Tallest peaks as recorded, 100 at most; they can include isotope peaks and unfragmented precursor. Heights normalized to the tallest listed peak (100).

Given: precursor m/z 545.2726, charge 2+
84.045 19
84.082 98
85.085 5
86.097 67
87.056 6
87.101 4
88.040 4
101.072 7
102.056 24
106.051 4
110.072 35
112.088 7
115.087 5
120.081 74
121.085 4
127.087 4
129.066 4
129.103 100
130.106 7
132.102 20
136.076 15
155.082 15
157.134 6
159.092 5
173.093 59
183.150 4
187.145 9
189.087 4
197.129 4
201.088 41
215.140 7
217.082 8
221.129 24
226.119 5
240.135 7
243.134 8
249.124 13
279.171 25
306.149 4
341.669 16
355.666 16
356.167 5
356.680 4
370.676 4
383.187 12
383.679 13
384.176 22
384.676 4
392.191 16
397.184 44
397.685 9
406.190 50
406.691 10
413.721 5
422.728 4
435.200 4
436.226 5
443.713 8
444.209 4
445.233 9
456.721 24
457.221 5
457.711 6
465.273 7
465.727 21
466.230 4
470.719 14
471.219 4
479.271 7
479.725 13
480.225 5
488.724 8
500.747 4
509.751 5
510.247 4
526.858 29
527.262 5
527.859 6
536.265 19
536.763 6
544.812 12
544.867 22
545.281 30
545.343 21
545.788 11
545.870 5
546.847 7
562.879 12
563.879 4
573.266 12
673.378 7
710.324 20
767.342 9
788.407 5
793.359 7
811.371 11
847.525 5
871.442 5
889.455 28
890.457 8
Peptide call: AETDRHTFL
Probability correct: 99%
Mods: none
Formula: C47H72N14O16
From protein: E3 ubiquitin-protein ligase TRIM62 (TRIM62, Q9BVG3)
Protein positions: 237-245
Observed mass: 1088.531 Da
Order not fixed by the main ion series: none
Identified fragments:
84.045  E-18 immonium
86.097  L/I immonium
87.101  L/I immonium 13C
88.040  D immonium
102.056  E immonium
110.072  H immonium
112.088  R-17 immonium
120.081  F immonium
121.085  F immonium 13C
132.102  y1
173.093  a2
189.087  TD-28 internal
201.088  b2
217.082  TD internal
221.129  TF-28 internal
249.124  TF internal
279.171  y2
355.666  b6^2
356.167  b6^2 13C
397.184  b7-18^2
397.685  b7-18^2 13C
406.190  b7^2
406.691  b7^2 13C
436.226  y7-18^2
445.233  y7^2
470.719  b8-18^2
471.219  b8-18^2 13C
479.725  b8^2
480.225  b8^2 13C
500.747  y8-18^2
509.751  y8^2
510.247  TDRH internal
536.265  p-18^2
536.763  p-18^2 13C
573.266  b5
673.378  y5
710.324  b6
788.407  y6
793.359  b7-18
811.371  b7
871.442  y7-18
889.455  y7
890.457  y7 13C

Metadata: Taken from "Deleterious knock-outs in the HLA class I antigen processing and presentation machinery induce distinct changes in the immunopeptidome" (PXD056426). The sample was sourced from Homo sapiens. HLA-I complexes immunoprecipitated with cross-linked W6/32 antibody from 10^8 cells, C18 desalting, iRT spike-in; Easy-nLC 1200 with 450 mm C18 column, 120 min gradient, Q Exactive HF-X, DDA Top20 and DIA. Sample details: strain: HAP1; material: cultured cells; extract: HLA class I immunopeptides (W6/32 immunoprecipitation). The peptides were analyzed without enzymatic digestion. Tandem mass spectra were obtained by HCD.